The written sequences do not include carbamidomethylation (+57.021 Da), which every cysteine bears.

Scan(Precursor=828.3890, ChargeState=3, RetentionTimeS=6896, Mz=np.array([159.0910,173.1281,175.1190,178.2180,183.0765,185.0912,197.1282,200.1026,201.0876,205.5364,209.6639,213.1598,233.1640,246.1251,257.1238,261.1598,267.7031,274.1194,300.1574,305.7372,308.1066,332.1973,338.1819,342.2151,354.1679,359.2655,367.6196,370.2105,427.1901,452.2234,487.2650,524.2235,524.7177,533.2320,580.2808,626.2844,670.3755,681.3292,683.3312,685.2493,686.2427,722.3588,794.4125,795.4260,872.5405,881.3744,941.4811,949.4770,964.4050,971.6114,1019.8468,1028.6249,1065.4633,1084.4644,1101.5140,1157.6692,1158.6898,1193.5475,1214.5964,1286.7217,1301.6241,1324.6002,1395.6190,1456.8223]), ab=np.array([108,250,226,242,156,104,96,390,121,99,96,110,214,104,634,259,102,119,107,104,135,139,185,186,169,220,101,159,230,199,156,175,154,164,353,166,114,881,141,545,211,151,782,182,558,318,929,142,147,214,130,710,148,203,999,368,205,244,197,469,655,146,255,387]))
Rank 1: SWCHNPVTTVSLCFLTQNYR 0.99
Elemental formula: C109H163N31O32S2; Mass error: -2.8 ppm; Bonds covered: 13 of 19; From protein: Protein VAC14 homolog (VAC14, Q08AM6); Order taken from the database: S1-W2, C3-N5, P6-V7, T8-V10
Annotation:
m/z 159.0910: imm W
m/z 175.1190: y1
m/z 197.1282: int PV
m/z 233.1640: int FL-CO
m/z 246.1251: a2
m/z 261.1598: int FL
m/z 274.1194: b2
m/z 308.1066: int CF
m/z 338.1819: y2
m/z 452.2234: y3
m/z 533.2320: b9-H2O 2+
m/z 580.2808: y4
m/z 626.2844: b11-H2O 2+
m/z 681.3292: y5
m/z 685.2493: b5
m/z 794.4125: y6
m/z 881.3744: b7
m/z 941.4811: y7
m/z 964.4050: b8-H2O
m/z 1065.4633: b9-H2O
m/z 1101.5140: y8
m/z 1214.5964: y9
m/z 1301.6241: y10
Probably co-isolated: AQGLEEGVAETLVLVK (2+, m/z 828.46): b2 200.1026, b3 257.1238, y3 359.2655, b4 370.2105, y8 872.5405, y9 971.6114, y11 1157.6692, y12 1286.7217, y14 1456.8223

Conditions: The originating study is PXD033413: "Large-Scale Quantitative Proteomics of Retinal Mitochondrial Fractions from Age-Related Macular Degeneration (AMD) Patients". Organism(s): Homo sapiens. Sample details: material: retinal pigment epithelium, organelle-enriched fraction; clinical group: early AMD (Minnesota Grading System stage 2). Digestion protease: trypsin. Mass spectrometer used: Orbitrap Fusion Lumos.